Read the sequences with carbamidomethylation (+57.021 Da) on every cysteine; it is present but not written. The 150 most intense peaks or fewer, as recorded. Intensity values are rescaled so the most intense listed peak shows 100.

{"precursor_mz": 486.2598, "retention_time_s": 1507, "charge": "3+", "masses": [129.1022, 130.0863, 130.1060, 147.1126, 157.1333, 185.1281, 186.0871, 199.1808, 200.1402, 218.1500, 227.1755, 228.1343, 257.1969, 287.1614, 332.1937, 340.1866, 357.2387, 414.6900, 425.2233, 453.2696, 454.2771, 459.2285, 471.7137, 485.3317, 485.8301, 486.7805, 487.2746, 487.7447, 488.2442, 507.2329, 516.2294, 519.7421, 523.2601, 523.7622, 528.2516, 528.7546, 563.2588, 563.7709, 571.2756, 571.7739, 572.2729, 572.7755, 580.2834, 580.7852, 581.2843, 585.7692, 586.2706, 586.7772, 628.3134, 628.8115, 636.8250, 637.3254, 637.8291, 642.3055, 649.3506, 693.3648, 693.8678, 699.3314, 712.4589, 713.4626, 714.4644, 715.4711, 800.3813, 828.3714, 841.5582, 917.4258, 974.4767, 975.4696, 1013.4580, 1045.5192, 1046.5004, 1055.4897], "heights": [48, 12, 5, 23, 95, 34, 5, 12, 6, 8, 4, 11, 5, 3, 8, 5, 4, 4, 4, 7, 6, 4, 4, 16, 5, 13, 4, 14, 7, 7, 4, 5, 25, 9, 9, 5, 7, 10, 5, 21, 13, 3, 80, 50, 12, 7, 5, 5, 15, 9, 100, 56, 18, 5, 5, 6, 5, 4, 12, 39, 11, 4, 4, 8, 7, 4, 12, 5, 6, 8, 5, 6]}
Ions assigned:
129.1022,y1-18
130.0863,y1-17
130.1060,y1-18 M+1
147.1126,y1
157.1333,a2
185.1281,b2
186.0871,internal-NA
199.1808,internal-LI-28
200.1402,y2-18
218.1500,y2
227.1755,internal-LI
228.1343,internal-IN
332.1937,y3
459.2285,y7^2
523.2601,y9^2
523.7622,y9^2 M+1
563.2588,internal-RYEN
571.2756,y10-18^2
571.7739,y10-17^2
572.2729,y10-17^2 M+1
572.7755,y10-17^2 M+2
580.2834,y10^2
580.7852,y10^2 M+1
581.2843,y10^2 M+2
586.2706,internal-HRYE
628.3134,y11-17^2
628.8115,y11-17^2 M+1
636.8250,y11^2
637.3254,y11^2 M+1
637.8291,y11^2 M+2
693.3648,y12^2
693.8678,y12^2 M+1
974.4767,y8
1045.5192,y9
Proposed peptide: ALINAGHRYENAK
Certainty: very strong, 99%
Explained intensity: 73%; From protein: Dihydrolipoyl dehydrogenase (BATR1942_05075, A0ABM5LVS4); Location: 57-69

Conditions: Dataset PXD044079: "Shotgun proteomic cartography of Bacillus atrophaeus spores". Biological source: Bacillus atrophaeus ATCC 9372. Experimental condition: strain: ATCC 9372; material: spores; extract: SDS-PAGE single band, trypsin digest. The digestion used trypsin. The measurements were made on Q Exactive HF.